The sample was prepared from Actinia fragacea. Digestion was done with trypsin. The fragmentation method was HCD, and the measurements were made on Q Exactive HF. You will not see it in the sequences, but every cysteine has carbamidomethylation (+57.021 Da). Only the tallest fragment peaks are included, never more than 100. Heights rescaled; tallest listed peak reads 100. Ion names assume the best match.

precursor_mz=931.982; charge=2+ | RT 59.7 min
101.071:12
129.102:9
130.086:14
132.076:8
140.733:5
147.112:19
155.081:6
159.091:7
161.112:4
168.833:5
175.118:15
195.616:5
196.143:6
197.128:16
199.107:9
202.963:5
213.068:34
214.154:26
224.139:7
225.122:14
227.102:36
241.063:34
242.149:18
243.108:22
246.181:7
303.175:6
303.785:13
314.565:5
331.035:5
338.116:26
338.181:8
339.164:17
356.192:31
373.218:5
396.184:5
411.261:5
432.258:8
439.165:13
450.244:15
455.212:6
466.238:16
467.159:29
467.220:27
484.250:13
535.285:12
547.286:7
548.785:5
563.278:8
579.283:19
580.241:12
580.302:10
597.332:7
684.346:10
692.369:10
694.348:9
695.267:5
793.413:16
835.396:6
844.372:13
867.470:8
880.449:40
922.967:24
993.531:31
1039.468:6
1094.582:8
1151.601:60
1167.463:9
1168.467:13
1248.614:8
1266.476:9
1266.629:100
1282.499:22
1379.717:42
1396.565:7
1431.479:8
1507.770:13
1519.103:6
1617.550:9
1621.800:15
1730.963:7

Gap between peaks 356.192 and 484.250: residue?
The observed gap, 128.058, agrees with the residue mass of glutamine (Q), 128.059.

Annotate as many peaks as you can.
a1 = 101.071 | y1 = 175.118 | a2 = 214.154 | b2-H2O = 224.139 | b2-NH3 = 225.122 | b2 = 242.149 | int. NQ = 243.108 | y2 = 303.175 | b3-H2O = 338.181 | b3-NH3 = 339.164 | b3 = 356.192 | y3 = 450.244 | b4-H2O = 466.238 | b4-NH3 = 467.220 | b4 = 484.250 | y4 = 579.283 | b5-NH3 = 580.302 | b5 = 597.332 | y5 = 692.369 | b6-H2O = 694.348 | y6 = 793.413 | y7 = 880.449 | parent-H2O^2 = 922.967 | y8 = 993.531 | y9 = 1094.582 | y10 = 1151.601 | y11-H2O = 1248.614 | y11 = 1266.629 | y12 = 1379.717 | y13 = 1507.770 | y14 = 1621.800

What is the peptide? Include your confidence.
QLNQIDGTLSTIEFQR
Assignment confidence: firm, 99%
Runners-up: none close

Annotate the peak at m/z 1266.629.
The ion y11 gives the peak at m/z 1266.629; it corresponds to the last 11 residues (DGTLSTIEFQR), charge 1+.

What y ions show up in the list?
y1, y2, y3, y4, y5, y6, y7, y8, y9, y10, y11, y12, y13 and y14.

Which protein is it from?
Charged multivesicular body protein 4b-like (LOC116300389, A0A6P8IEC3, Actinia tenebrosa), residues 72 to 87.

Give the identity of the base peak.
m/z: 1266.629 | Ion: y11 | Description: the last 11 residues (DGTLSTIEFQR), charge 1+